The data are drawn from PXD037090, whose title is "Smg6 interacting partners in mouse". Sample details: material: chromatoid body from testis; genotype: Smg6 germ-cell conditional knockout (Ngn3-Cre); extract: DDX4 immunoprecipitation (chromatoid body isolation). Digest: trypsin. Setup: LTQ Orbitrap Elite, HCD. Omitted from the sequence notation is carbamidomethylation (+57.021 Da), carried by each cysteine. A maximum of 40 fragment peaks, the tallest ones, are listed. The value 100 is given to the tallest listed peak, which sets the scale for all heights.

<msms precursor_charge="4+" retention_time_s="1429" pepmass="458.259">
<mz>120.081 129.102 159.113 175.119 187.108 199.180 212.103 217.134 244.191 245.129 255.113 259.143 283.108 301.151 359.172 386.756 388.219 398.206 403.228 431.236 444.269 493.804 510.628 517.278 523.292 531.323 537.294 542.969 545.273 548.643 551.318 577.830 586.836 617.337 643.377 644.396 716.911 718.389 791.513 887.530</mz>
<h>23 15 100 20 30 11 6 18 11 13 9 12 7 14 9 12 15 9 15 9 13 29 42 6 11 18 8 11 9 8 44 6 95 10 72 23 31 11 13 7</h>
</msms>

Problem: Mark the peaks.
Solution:
mz,ion
175.119,y1
403.228,y3
531.323,y4
386.756,y6++
887.530,y7
444.269,y7++
493.804,y8++
551.318,y9++
586.836,y10++
643.377,y11++
716.911,y12++
510.628,y13+++
548.643,y14+++
187.108,b2
301.151,b3
398.206,b4
545.273,b5
577.830,y10-H2O++
159.113,a2
517.278,a5
212.103,int NP
217.134,int PF-CO
245.129,int PF
359.172,int NPF
120.081,imm. F

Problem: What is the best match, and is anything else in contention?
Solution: SVNPFLADVDKLKLDR
Confidence: almost certain

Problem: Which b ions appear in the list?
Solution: b2, b3, b4 and b5.

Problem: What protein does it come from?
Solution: Cytoskeleton-associated protein 5 (Ckap5, A2AGT5), residues 474 to 489.

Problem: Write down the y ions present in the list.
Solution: y1, y3, y4, y6, y7, y8, y9, y10, y11, y12, y13 and y14.

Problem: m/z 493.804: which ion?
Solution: m/z: 493.804 | Ion: y8++ | Description: the last 8 residues (VDKLKLDR), charge 2+